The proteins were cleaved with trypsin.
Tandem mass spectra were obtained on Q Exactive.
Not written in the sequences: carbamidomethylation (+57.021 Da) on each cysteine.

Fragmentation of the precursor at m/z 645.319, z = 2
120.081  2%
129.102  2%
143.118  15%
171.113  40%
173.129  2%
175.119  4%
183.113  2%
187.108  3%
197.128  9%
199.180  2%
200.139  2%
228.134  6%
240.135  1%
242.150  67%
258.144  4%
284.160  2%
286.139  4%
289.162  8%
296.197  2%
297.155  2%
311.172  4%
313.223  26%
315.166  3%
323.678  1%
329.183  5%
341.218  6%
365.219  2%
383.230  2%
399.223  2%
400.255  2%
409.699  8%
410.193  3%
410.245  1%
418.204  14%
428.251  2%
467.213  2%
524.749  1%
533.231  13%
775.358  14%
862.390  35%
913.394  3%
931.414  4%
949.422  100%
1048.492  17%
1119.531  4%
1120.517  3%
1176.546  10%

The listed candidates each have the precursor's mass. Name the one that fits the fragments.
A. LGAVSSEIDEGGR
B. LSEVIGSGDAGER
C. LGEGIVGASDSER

LGAVSSEIDEGGR, candidate A. Counting the matched b and y ions gives 15 for A, 2 for B and 4 for C.

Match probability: 99%
Fragment annotation: a2 at 143.118; b2 at 171.113; y1 at 175.119; int. VS at 187.108; int. GAV at 228.134; int. AVS-18 at 240.135; b3 at 242.150; int. AVS at 258.144; y3 at 289.162; a4 at 313.223; int. GAVS at 315.166; b4 at 341.218; a5 at 400.255; y4 at 418.204; b5 at 428.251; y10^2 at 524.749; y5 at 533.231; y7 at 775.358; y8 at 862.390; y9-18 at 931.414; y9 at 949.422; y10 at 1048.492; y11 at 1119.531; y12 at 1176.546